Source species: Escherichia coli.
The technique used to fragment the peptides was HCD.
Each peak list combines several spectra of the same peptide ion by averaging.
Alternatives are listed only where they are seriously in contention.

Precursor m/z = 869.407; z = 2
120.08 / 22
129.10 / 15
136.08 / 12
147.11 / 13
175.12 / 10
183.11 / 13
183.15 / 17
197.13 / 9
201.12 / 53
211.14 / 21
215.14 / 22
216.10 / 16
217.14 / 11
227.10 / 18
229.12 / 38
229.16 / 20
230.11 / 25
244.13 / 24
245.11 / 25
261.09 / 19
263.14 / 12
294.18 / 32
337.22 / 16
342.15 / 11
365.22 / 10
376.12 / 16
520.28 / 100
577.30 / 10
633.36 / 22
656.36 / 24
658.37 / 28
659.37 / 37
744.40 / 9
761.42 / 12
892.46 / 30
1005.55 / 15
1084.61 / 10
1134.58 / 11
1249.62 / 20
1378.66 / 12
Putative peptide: EVMEDELMQLPEFK
Probability: 99%
Modifications: none | Elemental formula: C76H120N16O26S2 | Calculated mass: 1736.8001 Da | Protein: Bacterioferritin-associated ferredoxin (bfd, P0AE56) | Taxon: Escherichia coli
Assignments: {"immonium F": 120.08, "y1-H2O": 129.10, "y1": 147.11, "int LP-CO": 183.15, "a2": 201.12, "int LP": 211.14, "int PE": 227.10, "b2": 229.12, "int ME": 261.09, "y2": 294.18, "b3-H2O": 342.15, "int MED": 376.12, "y4": 520.28, "y5": 633.36, "y6-NH3": 744.40, "y6": 761.42, "y7": 892.46, "y8": 1005.55, "y9": 1134.58, "y10": 1249.62, "y11": 1378.66}